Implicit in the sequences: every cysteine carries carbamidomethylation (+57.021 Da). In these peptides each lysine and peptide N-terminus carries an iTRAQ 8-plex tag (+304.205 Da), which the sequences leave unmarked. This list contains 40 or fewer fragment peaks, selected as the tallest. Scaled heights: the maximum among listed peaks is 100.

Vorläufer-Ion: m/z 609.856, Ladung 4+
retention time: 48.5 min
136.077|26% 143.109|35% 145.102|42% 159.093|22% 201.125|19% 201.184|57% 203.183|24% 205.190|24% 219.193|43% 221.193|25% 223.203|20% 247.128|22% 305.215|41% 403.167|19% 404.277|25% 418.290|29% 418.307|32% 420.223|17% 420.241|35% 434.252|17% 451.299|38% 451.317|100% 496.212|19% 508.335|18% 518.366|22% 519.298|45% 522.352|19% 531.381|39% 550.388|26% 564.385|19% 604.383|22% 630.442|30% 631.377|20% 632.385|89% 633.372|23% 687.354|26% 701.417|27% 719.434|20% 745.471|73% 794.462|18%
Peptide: DVLILGGGDGGILCEIVK, 90%
Elemental formula: C94[13C]14H186N26[15N]2O32S | Theoretical neutral mass: 2435.3919 Da | Backbone bonds with an ion: 6 of 17 | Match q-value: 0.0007 | Measured neutral mass: 2435.395 Da
Assigned peaks:
136.077|26% [?] 143.109|35% [?] 145.102|42% [?] 159.093|22% [?] 201.125|19% [?] 201.184|57% [?] 203.183|24% [?] 205.190|24% [?] 219.193|43% [?] 221.193|25% [?] 223.203|20% [?] 247.128|22% [?] 305.215|41% [?] 403.167|19% [?] 404.277|25% [?] 418.290|29% [?] 418.307|32% [?] 420.223|17% [?] 420.241|35% [b1] 434.252|17% [?] 451.299|38% [?] 451.317|100% [y1] 496.212|19% [?] 508.335|18% [?] 518.366|22% [?] 519.298|45% [b2] 522.352|19% [?] 531.381|39% [?] 550.388|26% [y2] 564.385|19% [?] 604.383|22% [?] 630.442|30% [?] 631.377|20% [?] 632.385|89% [b3] 633.372|23% [?] 687.354|26% [?] 701.417|27% [?] 719.434|20% [?] 745.471|73% [b4] 794.462|18% [?]

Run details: Sampled organism(s): Felis catus. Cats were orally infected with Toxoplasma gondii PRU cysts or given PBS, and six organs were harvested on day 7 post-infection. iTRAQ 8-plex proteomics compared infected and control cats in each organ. Sample conditions: time: 7 days post-infection. The protease here was trypsin. Instrument | TripleTOF 5600.